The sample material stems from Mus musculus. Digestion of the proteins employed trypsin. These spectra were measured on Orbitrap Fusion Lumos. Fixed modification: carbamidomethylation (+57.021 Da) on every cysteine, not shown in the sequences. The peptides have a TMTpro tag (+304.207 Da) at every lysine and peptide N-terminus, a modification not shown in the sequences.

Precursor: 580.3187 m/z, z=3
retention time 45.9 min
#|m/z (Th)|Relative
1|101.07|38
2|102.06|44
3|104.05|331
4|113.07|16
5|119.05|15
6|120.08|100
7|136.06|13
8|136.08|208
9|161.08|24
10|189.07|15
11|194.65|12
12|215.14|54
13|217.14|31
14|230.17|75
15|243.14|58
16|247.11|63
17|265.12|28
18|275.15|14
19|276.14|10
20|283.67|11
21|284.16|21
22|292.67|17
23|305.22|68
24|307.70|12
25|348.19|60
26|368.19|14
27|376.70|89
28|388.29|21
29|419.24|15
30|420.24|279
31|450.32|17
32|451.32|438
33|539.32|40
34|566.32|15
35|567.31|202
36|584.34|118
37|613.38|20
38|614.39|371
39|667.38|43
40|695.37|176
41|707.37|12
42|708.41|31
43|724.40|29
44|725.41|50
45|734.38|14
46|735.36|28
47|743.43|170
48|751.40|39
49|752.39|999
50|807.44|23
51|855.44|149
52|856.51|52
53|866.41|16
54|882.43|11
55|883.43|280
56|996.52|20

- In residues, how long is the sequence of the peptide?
  It has 9 residues.

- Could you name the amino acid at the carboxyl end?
  Lysine (K).

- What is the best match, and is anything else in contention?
  DFQGMLEYK
Conf.: high, 99%

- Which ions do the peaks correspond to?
  y1 451.32 | y2 614.39 | y2^2 307.70 | y3 743.43 | y4 856.51 | b1 420.24 | b2 567.31 | b3 695.37 | b4 752.39 | b5 883.43 | b6 996.52 | y3-18 725.41 | b4-18 734.38 | b4-17 735.36 | b5-17 866.41 | a2 539.32 | a3 667.38 | a4 724.40 | a5 855.44 | int(GM-28) 161.08 | int(GM) 189.07 | int(LE-28) 215.14 | int(LE) 243.14 | int(FQ) 276.14 | Imm-Q 101.07 | Imm-E 102.06 | Imm-M 104.05 | Imm-F 120.08 | Imm-Y 136.08 | whole tag 305.22

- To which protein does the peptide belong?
  Unconventional myosin-Va (Myo5a, Q99104), residues 1470 to 1478.